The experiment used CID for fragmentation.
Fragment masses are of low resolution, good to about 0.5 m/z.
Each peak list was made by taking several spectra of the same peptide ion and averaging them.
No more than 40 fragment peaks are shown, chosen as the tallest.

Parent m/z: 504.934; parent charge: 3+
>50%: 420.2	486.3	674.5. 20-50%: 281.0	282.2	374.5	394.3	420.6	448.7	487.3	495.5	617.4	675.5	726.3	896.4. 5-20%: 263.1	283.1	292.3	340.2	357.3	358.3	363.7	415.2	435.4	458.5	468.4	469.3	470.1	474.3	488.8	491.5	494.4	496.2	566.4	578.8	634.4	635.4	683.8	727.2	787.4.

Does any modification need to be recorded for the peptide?
Yes. Modification list: carbamidomethylation on C6.

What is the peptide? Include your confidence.
  HDELAC(cam)LGIFPLK	99%

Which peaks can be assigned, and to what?
m/z 674.5: y6
m/z 420.2: b7 2+
m/z 486.3: y4-H2O
m/z 726.3: b6
m/z 448.7: b8 2+
m/z 675.5: y6 M+1
m/z 617.4: y5
m/z 896.4: b8
m/z 394.3: y7 2+
m/z 787.4: y7
m/z 363.7: b6 2+
m/z 474.3: y8 2+
m/z 683.8: b12 2+
m/z 566.4: y10 2+ or b5
m/z 357.3: y3
m/z 578.8: b10 2+
m/z 727.2: b6 M+1

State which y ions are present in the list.
y3, y5, y6, y7 and y8.

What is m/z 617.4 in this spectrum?
The m/z 617.4 peak is y5, meaning the last 5 residues (IFPLK), charge 1+.